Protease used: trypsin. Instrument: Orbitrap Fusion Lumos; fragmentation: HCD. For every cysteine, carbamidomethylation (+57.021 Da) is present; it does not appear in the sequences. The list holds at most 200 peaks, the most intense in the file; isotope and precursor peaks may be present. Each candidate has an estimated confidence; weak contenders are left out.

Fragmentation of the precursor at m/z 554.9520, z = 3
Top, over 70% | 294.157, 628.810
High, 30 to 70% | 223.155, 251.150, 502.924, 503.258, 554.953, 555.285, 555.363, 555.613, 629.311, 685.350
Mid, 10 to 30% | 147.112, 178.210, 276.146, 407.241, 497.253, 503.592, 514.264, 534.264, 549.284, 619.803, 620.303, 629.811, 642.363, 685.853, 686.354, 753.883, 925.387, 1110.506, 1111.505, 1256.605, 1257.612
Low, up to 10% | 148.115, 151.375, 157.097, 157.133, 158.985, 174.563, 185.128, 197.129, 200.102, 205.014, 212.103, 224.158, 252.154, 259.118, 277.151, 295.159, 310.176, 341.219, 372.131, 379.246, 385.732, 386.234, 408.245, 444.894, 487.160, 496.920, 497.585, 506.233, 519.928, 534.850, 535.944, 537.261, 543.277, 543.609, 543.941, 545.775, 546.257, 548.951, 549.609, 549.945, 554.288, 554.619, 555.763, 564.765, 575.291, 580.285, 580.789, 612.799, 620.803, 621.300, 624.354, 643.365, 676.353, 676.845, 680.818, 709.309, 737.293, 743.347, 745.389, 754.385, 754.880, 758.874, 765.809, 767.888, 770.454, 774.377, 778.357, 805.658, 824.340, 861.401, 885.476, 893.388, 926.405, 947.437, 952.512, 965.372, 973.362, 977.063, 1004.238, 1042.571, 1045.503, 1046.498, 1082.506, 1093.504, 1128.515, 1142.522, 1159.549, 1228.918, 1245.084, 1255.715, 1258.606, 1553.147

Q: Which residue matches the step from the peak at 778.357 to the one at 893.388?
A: Observed 115.031, residue mass 115.027, matched to aspartate (D).

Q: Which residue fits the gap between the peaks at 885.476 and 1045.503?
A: The gap equals 160.027 and corresponds to cysteine (C) with carbamidomethylation, which has a residue mass of 160.031.

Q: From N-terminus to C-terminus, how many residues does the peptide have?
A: The peptide has 14 residues.

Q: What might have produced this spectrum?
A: {"GVHIPNCDKKGFYK": "high, 99%"}

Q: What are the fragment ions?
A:
628.81 → y10²⁺
294.16 → b3
629.31 → y10²⁺ M+1
554.95 → precursor³⁺
502.92 → y12³⁺
555.29 → precursor³⁺ M+1
503.26 → y12³⁺ M+1
223.16 → internal-HI-CO
251.15 → internal-HI
685.35 → y11²⁺
685.85 → y11²⁺ M+1
503.59 → y12³⁺ M+2
407.24 → b4
629.81 → y10²⁺ M+2
276.15 → b3-H2O
1256.61 → y10
147.11 → y1
620.30 → y10-NH3²⁺
1257.61 → y10 M+1
619.80 → y10-H2O²⁺
753.88 → y12²⁺
549.28 → precursor-NH3³⁺
514.26 → y4
686.35 → y11²⁺ M+2
642.36 → y5
385.73 → y6²⁺
379.25 → a4
310.18 → y2
754.39 → y12²⁺ M+1
295.16 → b3 M+1
487.16 → internal-PNCD
1159.55 → y9
548.95 → precursor-H2O³⁺
580.29 → y9²⁺
1045.50 → y8
620.80 → y10-NH3²⁺ M+1
885.48 → y7
754.88 → y12²⁺ M+2
621.30 → y10-NH3²⁺ M+2
212.10 → internal-PN
770.45 → y6
893.39 → b8
224.16 → internal-HI-CO M+1
408.25 → b4 M+1
676.35 → y11-H2O²⁺
252.15 → internal-HI M+1
743.35 → internal-PNCDKK
277.15 → b3-H2O M+1
643.37 → y5 M+1
386.23 → y6²⁺ M+1
676.85 → y11-NH3²⁺
580.79 → y9²⁺ M+1
1046.50 → y8 M+1
535.94 → y13³⁺
575.29 → b10²⁺
758.87 → b13²⁺
1142.52 → y9-NH3
778.36 → b7
1258.61 → y10 M+2
372.13 → internal-PNC
157.10 → b2
148.12 → y1 M+1